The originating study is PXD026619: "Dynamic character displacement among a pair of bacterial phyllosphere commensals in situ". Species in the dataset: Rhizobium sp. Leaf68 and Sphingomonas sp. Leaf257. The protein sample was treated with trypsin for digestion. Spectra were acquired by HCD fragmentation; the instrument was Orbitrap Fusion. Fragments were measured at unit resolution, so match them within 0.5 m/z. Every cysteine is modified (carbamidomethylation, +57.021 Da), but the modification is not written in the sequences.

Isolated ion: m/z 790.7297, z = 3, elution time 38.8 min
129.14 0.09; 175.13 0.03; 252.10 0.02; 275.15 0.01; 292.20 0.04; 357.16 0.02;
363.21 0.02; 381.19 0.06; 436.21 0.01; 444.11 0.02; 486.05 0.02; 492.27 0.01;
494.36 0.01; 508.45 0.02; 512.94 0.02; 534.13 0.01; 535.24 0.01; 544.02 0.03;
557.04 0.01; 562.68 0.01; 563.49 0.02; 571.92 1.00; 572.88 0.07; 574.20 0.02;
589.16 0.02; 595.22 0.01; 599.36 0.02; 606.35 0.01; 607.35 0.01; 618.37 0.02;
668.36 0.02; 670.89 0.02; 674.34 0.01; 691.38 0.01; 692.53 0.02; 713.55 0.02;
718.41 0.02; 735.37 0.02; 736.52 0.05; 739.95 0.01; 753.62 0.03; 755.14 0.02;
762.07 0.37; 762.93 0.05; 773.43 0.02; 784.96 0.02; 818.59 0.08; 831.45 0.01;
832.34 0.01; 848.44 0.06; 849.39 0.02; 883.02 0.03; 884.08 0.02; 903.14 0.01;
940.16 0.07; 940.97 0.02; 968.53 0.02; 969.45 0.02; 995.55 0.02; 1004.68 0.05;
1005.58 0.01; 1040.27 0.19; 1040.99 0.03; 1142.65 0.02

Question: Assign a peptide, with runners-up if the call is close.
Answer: {"YKAENELPPADPGREESQIAR": "secure"}

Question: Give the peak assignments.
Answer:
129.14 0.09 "?"; 175.13 0.03 "y1"; 252.10 0.02 "?"; 275.15 0.01 "?"; 292.20 0.04 "b2"; 357.16 0.02 "?";
363.21 0.02 "b3"; 381.19 0.06 "?"; 436.21 0.01 "?"; 444.11 0.02 "?"; 486.05 0.02 "?"; 492.27 0.01 "?";
494.36 0.01 "?"; 508.45 0.02 "?"; 512.94 0.02 "?"; 534.13 0.01 "?"; 535.24 0.01 "?"; 544.02 0.03 "?";
557.04 0.01 "?"; 562.68 0.01 "?"; 563.49 0.02 "?"; 571.92 1.00 "y10++"; 572.88 0.07 "?"; 574.20 0.02 "?";
589.16 0.02 "?"; 595.22 0.01 "?"; 599.36 0.02 "?"; 606.35 0.01 "?"; 607.35 0.01 "?"; 618.37 0.02 "?";
668.36 0.02 "?"; 670.89 0.02 "?"; 674.34 0.01 "?"; 691.38 0.01 "?"; 692.53 0.02 "?"; 713.55 0.02 "y13++";
718.41 0.02 "?"; 735.37 0.02 "?"; 736.52 0.05 "y20+++"; 739.95 0.01 "?"; 753.62 0.03 "?"; 755.14 0.02 "?";
762.07 0.37 "y14++"; 762.93 0.05 "?"; 773.43 0.02 "?"; 784.96 0.02 "p-H2O+++"; 818.59 0.08 "y15++"; 831.45 0.01 "?";
832.34 0.01 "?"; 848.44 0.06 "b7"; 849.39 0.02 "b7 iso1"; 883.02 0.03 "y16++"; 884.08 0.02 "?"; 903.14 0.01 "?";
940.16 0.07 "y17++"; 940.97 0.02 "?"; 968.53 0.02 "?"; 969.45 0.02 "?"; 995.55 0.02 "?"; 1004.68 0.05 "y18++";
1005.58 0.01 "?"; 1040.27 0.19 "y19++"; 1040.99 0.03 "?"; 1142.65 0.02 "?"